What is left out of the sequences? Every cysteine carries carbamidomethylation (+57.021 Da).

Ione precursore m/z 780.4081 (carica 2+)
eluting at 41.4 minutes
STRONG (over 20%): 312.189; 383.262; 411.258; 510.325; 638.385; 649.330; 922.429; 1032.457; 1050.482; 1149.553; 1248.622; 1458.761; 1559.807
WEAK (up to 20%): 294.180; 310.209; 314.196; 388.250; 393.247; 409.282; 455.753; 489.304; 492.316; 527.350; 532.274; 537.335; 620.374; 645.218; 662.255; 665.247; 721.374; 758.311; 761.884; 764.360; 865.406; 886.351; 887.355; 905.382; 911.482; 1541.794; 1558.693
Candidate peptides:
1. TPLVVQGTDCTQIK - confident, 99%
Cleavages seen: 10 of 13
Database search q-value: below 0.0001
Measured neutral mass: 1558.802 Da
Marked peaks: 1559.807 (precursor), 1149.553 (y10), 922.429 (y8), 1050.482 (y9), 411.258 (b4), 312.189 (b3), 1458.761 (y13), 510.325 (b5), 383.262 (a4), 638.385 (b6), 649.330 (y5), 1248.622 (y11), 865.406 (y7), 620.374 (b6-H2O), 764.360 (y6), 310.209 (internal-PLV), 393.247 (b4-H2O), 294.180 (b3-H2O), 489.304 (y4), 492.316 (b5-H2O), 537.335 (internal-PLVVQ), 388.250 (y3), 409.282 (internal-PLVV), 911.482 (b9), 721.374 (y13-NH3²⁺)

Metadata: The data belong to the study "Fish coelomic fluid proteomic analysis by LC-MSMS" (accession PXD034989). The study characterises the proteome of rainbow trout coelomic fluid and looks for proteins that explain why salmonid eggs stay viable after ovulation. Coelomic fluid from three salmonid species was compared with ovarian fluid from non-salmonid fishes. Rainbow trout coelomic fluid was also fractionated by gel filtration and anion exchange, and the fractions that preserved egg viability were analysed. Digestion was done with trypsin. The data come from timsTOF Pro.